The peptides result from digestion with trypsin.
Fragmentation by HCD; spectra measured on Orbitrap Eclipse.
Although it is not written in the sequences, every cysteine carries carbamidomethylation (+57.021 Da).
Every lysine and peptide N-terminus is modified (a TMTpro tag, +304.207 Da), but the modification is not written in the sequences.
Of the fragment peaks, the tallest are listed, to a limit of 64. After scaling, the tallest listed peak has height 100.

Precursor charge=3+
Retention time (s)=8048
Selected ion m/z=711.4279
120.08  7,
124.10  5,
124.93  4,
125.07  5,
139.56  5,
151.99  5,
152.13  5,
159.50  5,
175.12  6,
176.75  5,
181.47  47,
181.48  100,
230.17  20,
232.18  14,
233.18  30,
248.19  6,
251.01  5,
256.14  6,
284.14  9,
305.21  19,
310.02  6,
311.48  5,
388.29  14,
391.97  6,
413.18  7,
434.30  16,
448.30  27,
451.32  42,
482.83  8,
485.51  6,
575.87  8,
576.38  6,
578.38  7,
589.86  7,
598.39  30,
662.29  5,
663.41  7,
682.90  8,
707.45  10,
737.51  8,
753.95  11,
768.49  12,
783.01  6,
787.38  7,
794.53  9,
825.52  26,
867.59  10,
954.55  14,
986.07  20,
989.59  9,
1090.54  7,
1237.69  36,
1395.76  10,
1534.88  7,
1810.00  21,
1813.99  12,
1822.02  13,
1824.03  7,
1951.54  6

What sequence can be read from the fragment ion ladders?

For the precursor at m/z 711.4279 in charge state 3+, the neutral mass is 2131.262 Da.

y-ion ladder, read starting at the C-terminus, from H2O plus a proton (19.018):
y1 451.32: +432.30 = K(+304.21)
y2 598.39: +147.07 = F
y4 768.49: +170.10 = a gap that fits A + V, or G + L/I (order open)
y5 825.52: +57.03 = G
y6 954.55: +129.03 = E
y8 1237.69: +283.14 = a gap that fits P + W (order open)
y10 1395.76: +158.07 = a gap that fits A + S, or G + T (order open)
The whole peptide (MH+) lies 736.51 above the last y ion, matching K(+304.21) with the terminal +304.21

b series, reading in from the N-terminus, initial value a proton (1.007):
b1 737.51: +736.50 = K(+304.21) with the terminal +304.21
b2 794.53: +57.02 = G
b? 1534.88: +740.35 = a gap that this step does not resolve
Taking water and the last b ion from MH+ leaves 579.38 = a gap that fits F + K(+304.21) (order open)

Across the two ladders, b 794.53 to the complement of y 1237.69: 101.06 = T

What the steps support is KGT[283.14]EG[170.10]FK; they leave the rest open.

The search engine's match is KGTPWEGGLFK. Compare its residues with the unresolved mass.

283.14: PW, 283.132 by calculation
170.10: GL, 170.106 by calculation
The whole peptide comes to 2131.261 Da, against 2131.262 measured.

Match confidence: 99%
Annotation:
y1 451.32
y2 598.39
y4 768.49
y5 825.52
y6 954.55
y8 1237.69
y10 1395.76
b1 737.51
b2 794.53
b3++ 448.30
b5++ 589.86
b7++ 682.90
b9 1534.88
a3 867.59
int PWE 413.18
imm(F) 120.08
tag ion 305.21